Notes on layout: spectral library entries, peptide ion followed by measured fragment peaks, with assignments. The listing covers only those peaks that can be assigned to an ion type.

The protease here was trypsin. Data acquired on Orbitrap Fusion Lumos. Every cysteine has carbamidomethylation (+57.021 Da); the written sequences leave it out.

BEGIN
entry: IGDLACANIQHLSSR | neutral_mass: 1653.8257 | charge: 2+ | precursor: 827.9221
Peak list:
    133.0428: 3.6 "imm(C(cam))"
    157.1325: 2.7 "internal-LA-CO"
    171.1120: 4.2 "b2"
    175.1185: 7.9 "y1"
    185.1284: 5.0 "internal-LA"
    201.1226: 6.0 "internal-LS"
    229.1173: 3.4 "internal-DL"
    232.0744: 6.9 "internal-AC"
    242.1496: 2.6 "internal-IQ"
    251.1498: 2.4 "internal-HL"
    258.1441: 2.8 "a3"
    262.1502: 6.0 "y2"
    286.1391: 70.4 "b3"
    300.1545: 2.8 "internal-DLA"
    345.1595: 4.0 "internal-LAC"
    346.1181: 4.6 "internal-CAN"
    349.1822: 27.5 "y3"
    357.1757: 24.8 "internal-GDLA"
    371.2269: 15.1 "a4"
    399.2204: 7.1 "b4"
    442.2651: 5.0 "a5"
    462.2658: 18.9 "y4"
    470.2590: 4.4 "b5"
    582.3004: 3.6 "y5-NH3"
    599.3243: 34.8 "y5"
    709.3746: 2.9 "y6-H2O"
    710.3555: 4.9 "y6-NH3"
    727.3839: 38.1 "y6"
    798.3494: 3.3 "b8-NH3"
    815.3749: 3.9 "b8"
    840.4688: 19.1 "y7"
    928.4522: 4.5 "b9"
    954.5078: 45.1 "y8"
    1008.5106: 3.8 "y9-NH3"
    1025.5465: 56.7 "y9"
    1168.5475: 9.5 "y10-NH3"
    1185.5757: 100.0 "y10"
    1238.5944: 4.4 "y11-H2O"
    1256.6095: 69.9 "y11"
    1369.7051: 12.5 "y12"
    1484.7261: 4.1 "y13"
    1541.7463: 12.6 "y14"
END
Reliability: very strong

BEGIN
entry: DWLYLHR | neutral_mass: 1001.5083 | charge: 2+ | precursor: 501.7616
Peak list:
    110.0707: 5.8 "imm(H)"
    136.0750: 4.0 "imm(Y)"
    159.0913: 5.7 "imm(W)"
    175.1188: 25.5 "y1"
    274.1180: 79.1 "a2"
    284.1020: 16.2 "b2-H2O"
    295.1492: 6.5 "y2-NH3"
    302.1126: 57.7 "b2"
    312.1770: 12.0 "y2"
    408.2384: 2.8 "y3-NH3"
    415.1967: 8.5 "b3"
    425.2604: 30.6 "y3"
    571.2975: 3.8 "y4-NH3"
    588.3235: 93.7 "y4"
    684.3770: 6.0 "y5-NH3"
    701.4077: 100.0 "y5"
    870.4567: 6.5 "y6-NH3"
END
Reliability: very strong